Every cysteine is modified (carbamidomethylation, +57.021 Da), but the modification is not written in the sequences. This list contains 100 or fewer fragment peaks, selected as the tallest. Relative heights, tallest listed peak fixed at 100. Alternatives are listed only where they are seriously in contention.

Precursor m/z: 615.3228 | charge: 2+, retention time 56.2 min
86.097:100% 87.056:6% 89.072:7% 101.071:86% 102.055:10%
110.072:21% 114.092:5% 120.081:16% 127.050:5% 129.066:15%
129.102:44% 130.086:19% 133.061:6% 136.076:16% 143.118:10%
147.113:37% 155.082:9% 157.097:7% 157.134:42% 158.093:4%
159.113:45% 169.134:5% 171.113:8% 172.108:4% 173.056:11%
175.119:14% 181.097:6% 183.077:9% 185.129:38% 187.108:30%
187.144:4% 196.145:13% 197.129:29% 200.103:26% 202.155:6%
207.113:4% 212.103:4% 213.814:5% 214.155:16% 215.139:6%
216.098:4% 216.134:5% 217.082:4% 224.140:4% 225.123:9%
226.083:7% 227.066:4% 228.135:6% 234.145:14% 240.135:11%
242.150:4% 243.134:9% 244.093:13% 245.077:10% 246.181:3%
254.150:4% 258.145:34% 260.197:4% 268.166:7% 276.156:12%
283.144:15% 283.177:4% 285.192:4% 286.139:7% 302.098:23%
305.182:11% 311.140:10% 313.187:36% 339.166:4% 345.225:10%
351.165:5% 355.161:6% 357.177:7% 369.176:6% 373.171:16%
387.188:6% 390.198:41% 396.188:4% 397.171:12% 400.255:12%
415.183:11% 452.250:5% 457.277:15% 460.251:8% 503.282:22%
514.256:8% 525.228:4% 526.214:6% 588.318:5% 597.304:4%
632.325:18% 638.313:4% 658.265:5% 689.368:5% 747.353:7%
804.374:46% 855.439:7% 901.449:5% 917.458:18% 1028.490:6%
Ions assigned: 86.10 imm(L/I) | 87.06 imm(N) | 101.07 imm(Q) | 102.06 imm(E) | 129.10 y1-H2O | 130.09 y1-NH3 | 147.11 y1 | 157.13 a2 | 185.13 b2 | 258.15 y2-H2O | 276.16 y2 | 285.19 a3 | 286.14 int IGD | 302.10 int GDE | 313.19 b3 | 339.17 int EIN-H2O | 357.18 int EIN | 373.17 y3-NH3 | 390.20 y3 | 415.18 int IGDE | 503.28 y4 | 514.26 y9-H2O²⁺ | 632.33 y5 | 747.35 y6 | 804.37 y7 | 917.46 y8 | 1028.49 y9-NH3
Likeliest peptide: LAQIGDEINEK
Reliability: 0.99
Molecular formula: C52H88N14O20
Matched intensity: 52%
Bond coverage: 9 of 10
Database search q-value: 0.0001
Protein match: Molybdopterin synthase catalytic subunit (moaE, P65400)
Position in protein: 60-70
Protein's organism: Staphylococcus aureus
Observed mass: 1228.631 Da
Order not fixed by the main ion series: L1-A2

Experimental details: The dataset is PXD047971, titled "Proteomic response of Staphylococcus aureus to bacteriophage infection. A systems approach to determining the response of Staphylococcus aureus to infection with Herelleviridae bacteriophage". The sample is from Staphylococcus aureus. Conditions of this sample: strain: SA191REV (sequence type 239); material: cells; medium: LB. Proteins were cut into peptides with trypsin. Recorded on Q Exactive HF.